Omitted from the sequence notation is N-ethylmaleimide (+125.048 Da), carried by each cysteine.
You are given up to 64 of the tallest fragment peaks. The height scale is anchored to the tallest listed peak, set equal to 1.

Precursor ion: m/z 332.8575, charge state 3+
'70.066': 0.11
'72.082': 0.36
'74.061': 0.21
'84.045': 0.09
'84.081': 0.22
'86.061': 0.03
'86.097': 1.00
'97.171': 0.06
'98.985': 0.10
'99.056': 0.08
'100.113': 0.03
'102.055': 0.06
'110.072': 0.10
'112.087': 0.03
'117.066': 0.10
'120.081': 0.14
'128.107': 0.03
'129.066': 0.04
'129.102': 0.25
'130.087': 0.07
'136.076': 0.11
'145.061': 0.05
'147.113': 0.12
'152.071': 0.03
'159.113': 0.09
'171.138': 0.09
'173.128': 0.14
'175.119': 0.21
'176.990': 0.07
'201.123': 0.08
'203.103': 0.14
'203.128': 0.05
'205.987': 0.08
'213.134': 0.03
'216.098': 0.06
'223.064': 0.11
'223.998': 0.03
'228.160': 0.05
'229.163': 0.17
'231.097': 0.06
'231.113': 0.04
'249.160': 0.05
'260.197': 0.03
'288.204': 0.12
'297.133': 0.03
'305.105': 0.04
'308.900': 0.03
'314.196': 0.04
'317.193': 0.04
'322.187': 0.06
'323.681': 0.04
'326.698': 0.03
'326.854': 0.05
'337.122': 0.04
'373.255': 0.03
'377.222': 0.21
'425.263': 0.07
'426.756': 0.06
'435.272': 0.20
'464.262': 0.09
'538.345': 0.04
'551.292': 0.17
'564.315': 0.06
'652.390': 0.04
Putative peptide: GSVTNLHIR (99%)
Mods: none; Elemental formula: C42H73N15O13; Mass error: -0.6 ppm; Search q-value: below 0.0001; Measured neutral mass: 995.551 Da; Order not fixed by the main ion series: G1-S2
Marked peaks: {"72.082": "immonium V", "74.061": "immonium T", "86.097": "immonium L/I", "110.072": "immonium H", "112.087": "immonium R-NH3", "117.066": "a2", "145.061": "b2", "175.119": "y1", "213.134": "y3++", "288.204": "y2", "326.698": "y5++", "326.854": "parent-H2O+++", "377.222": "y6++", "425.263": "y3", "426.756": "y7++", "538.345": "y4", "652.390": "y5"}

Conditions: Species: Drosophila melanogaster. Sample conditions: strain: S2R+; material: cells; genotype: control knockdown (lacZ dsRNA). Cleaved with trypsin. Fragmentation: HCD; instrument: Q Exactive Plus.